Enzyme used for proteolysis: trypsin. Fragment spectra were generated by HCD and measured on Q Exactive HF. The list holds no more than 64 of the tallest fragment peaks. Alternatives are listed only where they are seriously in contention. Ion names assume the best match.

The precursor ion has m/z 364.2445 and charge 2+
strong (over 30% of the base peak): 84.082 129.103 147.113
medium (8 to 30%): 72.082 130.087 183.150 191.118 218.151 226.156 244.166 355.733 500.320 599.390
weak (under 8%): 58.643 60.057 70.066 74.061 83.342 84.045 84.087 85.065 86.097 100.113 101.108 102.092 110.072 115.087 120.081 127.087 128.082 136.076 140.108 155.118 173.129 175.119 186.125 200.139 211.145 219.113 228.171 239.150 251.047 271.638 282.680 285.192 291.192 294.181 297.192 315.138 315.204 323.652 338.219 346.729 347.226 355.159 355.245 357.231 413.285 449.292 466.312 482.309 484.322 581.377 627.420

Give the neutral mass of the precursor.
Take the m/z, subtract 1.00728, multiply what remains by 2, and you get 726.474 Da.

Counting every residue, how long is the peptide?
A total of 7 residues.

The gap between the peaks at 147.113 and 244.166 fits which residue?
A difference of 97.053 is observed; it matches proline (P), residue mass 97.053.

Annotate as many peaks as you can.
147.113 y1 +K
244.166 y2 +P
315.204 y3 +A
500.320 y5 +GK
599.390 y6 +V
228.171 b2 +KV
285.192 b3 +G
413.285 b4 +K
484.322 b5 +A
581.377 b6 +P
291.192 b6++
129.103 y1-H2O
130.087 y1-NH3
226.156 y2-H2O
297.192 y3-H2O
211.145 b2-NH3
466.312 b5-H2O
282.680 b6-NH3++
101.108 a1
355.245 precursor-H2O++
355.733 precursor-NH3++
70.066 immonium P
72.082 immonium V
84.082 immonium K-NH3

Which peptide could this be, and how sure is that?
#1 KVGKAPK: 0.99